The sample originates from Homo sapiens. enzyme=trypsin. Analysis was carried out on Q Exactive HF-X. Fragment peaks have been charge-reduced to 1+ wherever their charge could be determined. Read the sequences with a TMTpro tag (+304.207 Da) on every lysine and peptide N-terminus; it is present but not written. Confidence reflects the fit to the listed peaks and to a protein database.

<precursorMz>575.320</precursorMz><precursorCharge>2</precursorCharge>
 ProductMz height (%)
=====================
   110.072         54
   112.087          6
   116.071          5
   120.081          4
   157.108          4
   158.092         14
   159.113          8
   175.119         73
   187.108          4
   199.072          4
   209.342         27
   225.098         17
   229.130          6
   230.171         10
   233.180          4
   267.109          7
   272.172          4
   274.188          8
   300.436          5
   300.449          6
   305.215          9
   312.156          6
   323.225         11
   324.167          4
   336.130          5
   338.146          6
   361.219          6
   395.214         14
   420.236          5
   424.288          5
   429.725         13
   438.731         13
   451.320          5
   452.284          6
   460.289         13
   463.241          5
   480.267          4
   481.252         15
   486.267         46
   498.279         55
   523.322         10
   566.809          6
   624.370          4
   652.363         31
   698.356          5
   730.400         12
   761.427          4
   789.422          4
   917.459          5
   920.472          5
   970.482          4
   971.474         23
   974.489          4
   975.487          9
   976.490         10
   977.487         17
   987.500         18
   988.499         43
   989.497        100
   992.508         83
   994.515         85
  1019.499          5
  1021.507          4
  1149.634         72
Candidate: FAEHSVR, probability 99%
Theoretical neutral mass: 1148.6263 Da
Intensity explained: 42%
Source protein: Evolutionarily conserved signaling intermediate in Toll pathway, mitochondrial (ECSIT, Q9BQ95)
Organism: Homo sapiens
Neutral mass: 1148.625 Da
Matched peaks: {"110.072": "Imm-H", "112.087": "Imm-R-17", "120.081": "Imm-F", "157.108": "y1-18", "158.092": "y1-17", "175.119": "y1", "274.188": "y2", "305.215": "tag ion", "324.167": "internal-HSV", "338.146": "internal-AEH", "361.219": "y3", "395.214": "b4(2+)", "424.288": "a1", "429.725": "b5-18(2+)", "438.731": "b5(2+)", "452.284": "b1", "480.267": "y4-18", "481.252": "y4-17", "498.279": "y4", "523.322": "b2", "566.809": "prec-17(2+)", "624.370": "a3", "652.363": "b3", "698.356": "y6", "761.427": "a4", "789.422": "b4", "1149.634": "prec"}